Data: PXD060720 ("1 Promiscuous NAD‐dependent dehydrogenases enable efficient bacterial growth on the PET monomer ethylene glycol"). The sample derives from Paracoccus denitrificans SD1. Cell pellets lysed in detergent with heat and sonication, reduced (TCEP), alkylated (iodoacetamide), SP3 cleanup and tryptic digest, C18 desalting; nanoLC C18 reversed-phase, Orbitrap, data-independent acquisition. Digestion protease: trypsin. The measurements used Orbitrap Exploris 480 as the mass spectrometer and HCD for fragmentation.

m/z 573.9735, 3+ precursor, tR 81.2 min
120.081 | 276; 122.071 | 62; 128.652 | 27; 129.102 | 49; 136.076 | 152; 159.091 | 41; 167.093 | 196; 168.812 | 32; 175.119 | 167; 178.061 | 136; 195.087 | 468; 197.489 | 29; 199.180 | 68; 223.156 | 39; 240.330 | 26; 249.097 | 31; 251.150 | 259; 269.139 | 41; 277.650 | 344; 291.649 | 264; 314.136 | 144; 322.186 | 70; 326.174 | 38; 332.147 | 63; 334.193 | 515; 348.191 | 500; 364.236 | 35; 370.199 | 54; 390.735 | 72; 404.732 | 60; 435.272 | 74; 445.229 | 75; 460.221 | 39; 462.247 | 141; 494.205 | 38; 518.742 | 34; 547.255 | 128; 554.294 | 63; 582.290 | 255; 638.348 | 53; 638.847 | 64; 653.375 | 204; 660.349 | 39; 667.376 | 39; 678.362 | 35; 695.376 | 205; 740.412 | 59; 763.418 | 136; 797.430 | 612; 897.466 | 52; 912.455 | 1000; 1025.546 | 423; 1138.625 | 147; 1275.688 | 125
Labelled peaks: 912.455 = y8, 797.430 = y7, 348.191 = b6^2+, 195.087 = b2, 1025.546 = y9, 120.081 = imm F, 291.649 = b5^2+, 251.150 = int. HL, 582.290 = b5, 695.376 = b6, 653.375 = y5, 167.093 = a2, 175.119 = y1, 1138.625 = y10, 314.136 = b3-H2O, 462.247 = b8^2+, 763.418 = y13^2+, 1275.688 = y11, 445.229 = b4, 435.272 = y3, 322.186 = y2, 638.847 = y11^2+ isotope, 554.294 = a5, 332.147 = b3, 404.732 = b7^2+, 740.412 = y6, 638.348 = y11^2+, 223.156 = int. HL-CO, 667.376 = a6, 364.236 = int. LHL
Ranking:
#1 GHHLHLIDGSAFIFR | 0.99
PTMs: none
Calculated monoisotopic mass: 1718.9005 Da
Matched intensity: 75%
Species: Paracoccus denitrificans
Measured neutral mass: 1718.899 Da
Residues whose order the peaks leave open: G1-H2, A11-F12